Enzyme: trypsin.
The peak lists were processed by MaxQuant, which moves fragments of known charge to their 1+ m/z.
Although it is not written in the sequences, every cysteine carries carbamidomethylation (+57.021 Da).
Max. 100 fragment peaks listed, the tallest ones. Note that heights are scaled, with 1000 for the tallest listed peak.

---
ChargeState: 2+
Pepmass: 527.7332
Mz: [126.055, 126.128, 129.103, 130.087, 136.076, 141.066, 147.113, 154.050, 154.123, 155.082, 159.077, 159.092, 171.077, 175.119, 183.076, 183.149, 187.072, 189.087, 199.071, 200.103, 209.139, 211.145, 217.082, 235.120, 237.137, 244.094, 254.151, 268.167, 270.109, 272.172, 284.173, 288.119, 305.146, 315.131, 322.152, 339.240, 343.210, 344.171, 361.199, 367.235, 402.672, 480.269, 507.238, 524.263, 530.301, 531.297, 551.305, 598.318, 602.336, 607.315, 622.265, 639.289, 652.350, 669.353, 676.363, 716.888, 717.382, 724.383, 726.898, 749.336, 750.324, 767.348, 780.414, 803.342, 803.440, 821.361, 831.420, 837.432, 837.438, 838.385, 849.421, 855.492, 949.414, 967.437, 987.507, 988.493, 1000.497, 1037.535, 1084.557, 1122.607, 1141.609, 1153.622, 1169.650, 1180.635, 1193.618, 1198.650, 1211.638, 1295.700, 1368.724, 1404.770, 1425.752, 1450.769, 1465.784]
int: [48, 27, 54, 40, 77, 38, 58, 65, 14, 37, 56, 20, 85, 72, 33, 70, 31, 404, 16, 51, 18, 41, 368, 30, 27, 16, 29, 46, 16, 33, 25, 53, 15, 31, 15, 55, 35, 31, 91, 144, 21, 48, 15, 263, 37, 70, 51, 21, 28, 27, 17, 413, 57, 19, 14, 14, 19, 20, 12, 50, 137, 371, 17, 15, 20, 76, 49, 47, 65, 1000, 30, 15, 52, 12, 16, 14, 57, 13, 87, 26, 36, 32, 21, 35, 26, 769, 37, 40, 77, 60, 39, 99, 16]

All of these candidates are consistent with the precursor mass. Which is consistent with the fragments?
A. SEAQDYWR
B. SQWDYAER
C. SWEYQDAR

Best fit: A

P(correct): 0.99
Peak identities: 136.076: imm(Y); 159.092: imm(W); 175.119: y(1); 189.087: a(2); 199.071: b(2)-H2O; 200.103: AQ internal; 217.082: b(2); 244.094: QD internal; 270.109: b(3)-H2O; 288.119: b(3); 315.131: AQD internal; 344.171: y(2)-NH3; 361.199: y(2); 507.238: y(3)-NH3; 524.263: y(3); 622.265: y(4)-NH3; 639.289: y(4); 749.336: y(5)-H2O; 750.324: y(5)-NH3; 767.348: y(5); 821.361: y(6)-NH3; 838.385: y(6); 949.414: y(7)-H2O; 967.437: y(7)